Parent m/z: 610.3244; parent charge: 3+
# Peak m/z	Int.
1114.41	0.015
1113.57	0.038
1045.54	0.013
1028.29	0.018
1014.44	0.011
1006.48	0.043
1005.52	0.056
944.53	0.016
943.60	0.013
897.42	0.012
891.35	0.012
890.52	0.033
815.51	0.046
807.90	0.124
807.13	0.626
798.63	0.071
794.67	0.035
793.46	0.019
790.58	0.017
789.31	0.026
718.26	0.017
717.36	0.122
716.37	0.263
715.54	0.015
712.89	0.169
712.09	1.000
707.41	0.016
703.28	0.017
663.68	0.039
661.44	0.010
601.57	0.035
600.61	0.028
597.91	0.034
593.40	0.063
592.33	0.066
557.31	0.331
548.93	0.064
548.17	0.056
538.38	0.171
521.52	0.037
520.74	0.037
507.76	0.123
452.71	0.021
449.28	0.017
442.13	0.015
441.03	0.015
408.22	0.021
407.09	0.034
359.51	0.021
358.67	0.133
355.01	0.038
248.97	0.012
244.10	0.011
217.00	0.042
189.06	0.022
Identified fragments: y6 = 716.37, y6^2 = 358.67, y7 +V = 815.51, y9^2 +PQ = 520.74, y11^2 +RE = 663.68, y12^2 +P = 712.09, y13^2 +W(+3.99) = 807.13, y13^3 = 538.38, b2 +SE = 217.00, b3 +W(+3.99) = 407.09, b6 +PRE = 789.31, b8 +PQ = 1014.44, b8^2 = 507.76, b9 +V = 1113.57, b9^2 = 557.31, a2 = 189.06, y6 13C = 717.36, b9 13C = 1114.41
Proposed peptide: SEW(+3.99)PREPQVPLYVPK 90%
Mods: oxidation to kynurenine on W3 | Formula: C85H129N21O24 | Matched intensity: 71% | From protein: Epidermal growth factor receptor kinase substrate 8-like protein 2 (EPS8L2, Q9H6S3) | Position in protein: 404-418 | Protein's organism: Homo sapiens | Order not fixed by the main ion series: S1-E2, R5-E6, P7-Q8, P10-K15

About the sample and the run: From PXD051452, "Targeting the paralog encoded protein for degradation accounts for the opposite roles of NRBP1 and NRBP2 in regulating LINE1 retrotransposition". The sample analysed here came from Homo sapiens. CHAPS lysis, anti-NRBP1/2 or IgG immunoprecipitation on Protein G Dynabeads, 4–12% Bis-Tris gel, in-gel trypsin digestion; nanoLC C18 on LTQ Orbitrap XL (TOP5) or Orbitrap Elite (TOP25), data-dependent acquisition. Sample details: strain: MCF-7; material: cells; extract: immunoprecipitate, in-gel trypsin digest. Digest: trypsin. Fragment tolerance: 0.5 m/z.